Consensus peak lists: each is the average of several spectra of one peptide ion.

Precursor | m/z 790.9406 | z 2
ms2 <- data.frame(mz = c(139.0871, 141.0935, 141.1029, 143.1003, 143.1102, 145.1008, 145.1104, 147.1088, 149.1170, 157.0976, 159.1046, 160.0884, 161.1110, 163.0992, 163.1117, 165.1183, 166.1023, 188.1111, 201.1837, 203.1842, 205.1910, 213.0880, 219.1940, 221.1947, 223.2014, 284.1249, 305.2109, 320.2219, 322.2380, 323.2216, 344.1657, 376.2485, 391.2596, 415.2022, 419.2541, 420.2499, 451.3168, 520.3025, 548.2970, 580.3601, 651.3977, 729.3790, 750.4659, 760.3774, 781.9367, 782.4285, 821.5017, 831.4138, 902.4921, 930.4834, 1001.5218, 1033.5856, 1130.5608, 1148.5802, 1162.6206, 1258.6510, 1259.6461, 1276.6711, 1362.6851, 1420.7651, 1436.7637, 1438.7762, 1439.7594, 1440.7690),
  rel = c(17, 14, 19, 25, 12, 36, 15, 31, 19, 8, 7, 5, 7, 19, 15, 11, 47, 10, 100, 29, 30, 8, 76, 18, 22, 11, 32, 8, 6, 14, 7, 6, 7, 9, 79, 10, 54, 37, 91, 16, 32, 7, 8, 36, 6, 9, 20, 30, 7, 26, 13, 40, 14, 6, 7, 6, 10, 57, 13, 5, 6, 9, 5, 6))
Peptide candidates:
1. (+304.21)-NEPDAVAEK(+304.21) | confident
Formula: C54[13C]14H113N17[15N]2O23; Bonds covered: 7 of 8; From protein: Serine--tRNA ligase (serS, P0A8L1); Protein positions: 9-17; Order not fixed by the main ion series: P3-D4
What each peak is: y1 at 451.3168; y2 at 580.3601; y3 at 651.3977; y4 at 750.4659; y5 at 821.5017; y7 at 1033.5856; y8 at 1162.6206; b1 at 419.2541; b2 at 548.2970; b4 at 760.3774; b5 at 831.4138; b6 at 930.4834; b7 at 1001.5218; b8 at 1130.5608; a1 at 391.2596; a2 at 520.3025; a6 at 902.4921; prec-H2O^2+ at 781.9367; prec-NH3^2+ at 782.4285; int PDA at 284.1249; intact tag at 305.2109; b1 13C at 420.2499

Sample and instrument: The sample originates from Escherichia coli. Precursor fragmentation: HCD.